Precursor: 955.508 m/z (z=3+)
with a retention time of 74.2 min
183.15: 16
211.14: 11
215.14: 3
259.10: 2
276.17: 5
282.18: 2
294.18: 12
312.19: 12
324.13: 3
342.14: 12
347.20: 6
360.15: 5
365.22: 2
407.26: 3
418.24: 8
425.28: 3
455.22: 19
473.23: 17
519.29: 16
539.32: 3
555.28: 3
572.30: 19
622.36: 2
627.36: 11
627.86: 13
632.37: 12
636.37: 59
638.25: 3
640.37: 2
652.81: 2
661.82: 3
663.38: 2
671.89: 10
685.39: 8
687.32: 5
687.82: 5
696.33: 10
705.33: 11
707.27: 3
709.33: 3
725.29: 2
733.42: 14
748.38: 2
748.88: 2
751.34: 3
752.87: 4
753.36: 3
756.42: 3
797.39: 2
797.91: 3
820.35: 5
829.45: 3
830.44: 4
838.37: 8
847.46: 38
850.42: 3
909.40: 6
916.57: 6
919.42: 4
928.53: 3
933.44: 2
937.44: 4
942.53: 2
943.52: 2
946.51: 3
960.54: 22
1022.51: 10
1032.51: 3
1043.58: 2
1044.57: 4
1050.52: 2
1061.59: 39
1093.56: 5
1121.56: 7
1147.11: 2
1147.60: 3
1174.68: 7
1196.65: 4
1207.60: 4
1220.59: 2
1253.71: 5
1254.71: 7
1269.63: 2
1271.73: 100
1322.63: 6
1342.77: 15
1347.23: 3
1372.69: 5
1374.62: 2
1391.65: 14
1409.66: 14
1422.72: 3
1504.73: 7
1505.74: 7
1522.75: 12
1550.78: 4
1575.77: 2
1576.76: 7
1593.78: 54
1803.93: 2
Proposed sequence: [+43.0058]-QSTLVIAEHANDSLAPITLNTITAATR - 0.99
Modified residues: carbamylation on the N-terminus
Molecular formula: C122H206N36O43
Source protein: Electron transfer flavoprotein subunit alpha, mitochondrial (ETFA, P13804)
Precursor neutral mass: 2863.502 Da
Matched peaks:
internal PI-CO: 183.15
internal PI: 211.14
internal TL: 215.14
b2: 259.10
y2: 276.17
internal LAP: 282.18
internal PIT-H2O: 294.18
internal PIT: 312.19
b3-H2O: 342.14
y3: 347.20
b3: 360.15
y4: 418.24
internal PITL: 425.28
b4-H2O: 455.22
b4: 473.23
y5: 519.29
internal PITLN: 539.32
b5-NH3: 555.28
b5: 572.30
y12-H2O++: 627.36
y12-NH3++: 627.86
y6: 632.37
y12++: 636.37
b12-H2O++: 652.81
b12++: 661.82
y13-NH3++: 663.38
y13++: 671.89
b6: 685.39
b13-H2O++: 696.33
b13++: 705.33
y7: 733.42
b14-H2O++: 752.87
b14-NH3++: 753.36
b7: 756.42
b15++: 797.39
y16++: 829.45
y8-NH3: 830.44
y8: 847.46
y9-H2O: 942.53
y9-NH3: 943.52
y9: 960.54
y10-H2O: 1043.58
y10-NH3: 1044.57
y10: 1061.59
b10: 1093.56
y22++: 1147.11
y22++ isotope: 1147.60
y11: 1174.68
y23++: 1196.65
b11: 1207.60
y12-H2O: 1253.71
y12-NH3: 1254.71
y12: 1271.73
b12: 1322.63
y13: 1342.77
y26++: 1347.23
b13-H2O: 1391.65
b13: 1409.66
b14-H2O: 1504.73
b14-H2O isotope: 1505.74
b14: 1522.75
b15-H2O: 1575.77
b15-NH3: 1576.76
b15: 1593.78
b17: 1803.93

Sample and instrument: In terms of species, the sample is from Homo sapiens. The sample: strain: BT-474; material: cultured breast cancer cells; extract: full proteome, hydrophilic strong anion exchange fractionation; fraction: 6. Precursors were fragmented using HCD.